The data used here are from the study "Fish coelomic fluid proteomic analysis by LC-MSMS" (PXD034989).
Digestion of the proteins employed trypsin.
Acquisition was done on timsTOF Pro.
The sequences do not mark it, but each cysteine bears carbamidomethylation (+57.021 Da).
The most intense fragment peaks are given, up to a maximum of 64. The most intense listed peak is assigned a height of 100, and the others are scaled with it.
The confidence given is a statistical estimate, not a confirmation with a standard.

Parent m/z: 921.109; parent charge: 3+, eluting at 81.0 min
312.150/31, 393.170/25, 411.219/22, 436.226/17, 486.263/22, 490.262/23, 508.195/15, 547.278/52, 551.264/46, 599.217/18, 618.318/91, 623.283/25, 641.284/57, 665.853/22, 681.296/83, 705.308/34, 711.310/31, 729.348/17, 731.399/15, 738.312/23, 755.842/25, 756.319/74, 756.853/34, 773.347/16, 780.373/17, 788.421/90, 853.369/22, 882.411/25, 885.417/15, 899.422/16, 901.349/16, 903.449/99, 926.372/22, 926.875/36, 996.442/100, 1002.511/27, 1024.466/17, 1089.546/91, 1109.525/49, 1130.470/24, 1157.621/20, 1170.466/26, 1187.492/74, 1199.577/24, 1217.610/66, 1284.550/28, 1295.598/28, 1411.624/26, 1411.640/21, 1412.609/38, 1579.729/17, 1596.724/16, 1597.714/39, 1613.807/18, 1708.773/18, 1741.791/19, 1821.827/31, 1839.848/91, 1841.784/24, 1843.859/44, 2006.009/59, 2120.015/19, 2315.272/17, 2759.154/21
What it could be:
* FTYTQDPNYGPFLQSVNGLAGSQQK at M+1 (prob. 0.90)
Chemical formula: C124H182N32O40; Share of listed intensity explained: 31%; Backbone bonds with an ion: 11 of 24; Residues the ladder does not order: F1-Q5, N8-Y9, F12-N17, S22-K25
Identified fragments:
  618.318 y6
  788.421 y8
  1187.492 b10
  756.319 b6
  641.284 b5
  547.278 y5
  1284.550 b11
  1170.466 b10-NH3
  623.283 b5-H2O
  1130.470 b9
  1199.577 y12-NH3
  490.262 y4
  738.312 b6-H2O
  853.369 b7
  1741.791 b15-H2O
  2120.015 y20
  1613.807 y16-NH3
  731.399 y7